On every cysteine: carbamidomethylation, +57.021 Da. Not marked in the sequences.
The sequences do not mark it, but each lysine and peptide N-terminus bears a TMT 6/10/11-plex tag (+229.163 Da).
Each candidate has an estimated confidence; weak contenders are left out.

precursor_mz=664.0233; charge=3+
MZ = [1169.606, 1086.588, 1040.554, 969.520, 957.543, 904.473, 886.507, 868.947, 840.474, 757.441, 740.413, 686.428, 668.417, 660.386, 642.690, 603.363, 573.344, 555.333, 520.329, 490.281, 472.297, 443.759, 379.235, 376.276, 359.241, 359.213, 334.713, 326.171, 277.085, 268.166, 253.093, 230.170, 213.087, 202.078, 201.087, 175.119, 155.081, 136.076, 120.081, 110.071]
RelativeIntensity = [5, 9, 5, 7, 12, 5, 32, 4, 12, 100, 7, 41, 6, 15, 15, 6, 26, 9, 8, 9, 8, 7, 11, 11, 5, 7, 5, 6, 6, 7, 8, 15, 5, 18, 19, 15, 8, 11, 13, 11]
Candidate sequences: {"EITLAEAEM[Oxidation]PGLMAIR": "99%"}
Modified residues: oxidation on M9 | Elemental formula: C83[13C]4H149N20[15N]O27S2 | Calculated monoisotopic mass: 1989.0478 Da | Precursor error: +0.1 ppm | Matched intensity: 77% | Bonds covered: 13 of 15 | Observed mass: 1989.048 Da | Order not shown by the fragments: A5-E6, A14-I15
Peak identities: [(175.119, "y1"), (359.241, "y3"), (490.281, "y4"), (603.363, "y5"), (660.386, "y6"), (757.441, "y7"), (904.473, "y8"), (359.213, "b1"), (472.297, "b2"), (573.344, "b3"), (686.428, "b4"), (886.507, "b6"), (957.543, "b7"), (1086.588, "b8"), (740.413, "y7-NH3"), (840.474, "y8-CH4SO"), (969.520, "y9-CH4SO"), (1040.554, "y10-CH4SO"), (555.333, "b3-H2O"), (668.417, "b4-H2O"), (642.690, "precursor-CH4SO+++"), (155.081, "int(PG)"), (201.087, "int(AE)"), (268.166, "int(PGL)"), (277.085, "int(EM[Oxidation])"), (230.170, "whole tag")]

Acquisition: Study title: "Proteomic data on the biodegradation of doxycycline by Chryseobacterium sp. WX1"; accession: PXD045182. Origin (species): Chryseobacterium sp. P567. The sample: strain: WX1; material: cells; time: 24 h; medium: doxycycline degradation medium. Digestion protease: trypsin. Acquired on Orbitrap Exploris 480 with HCD.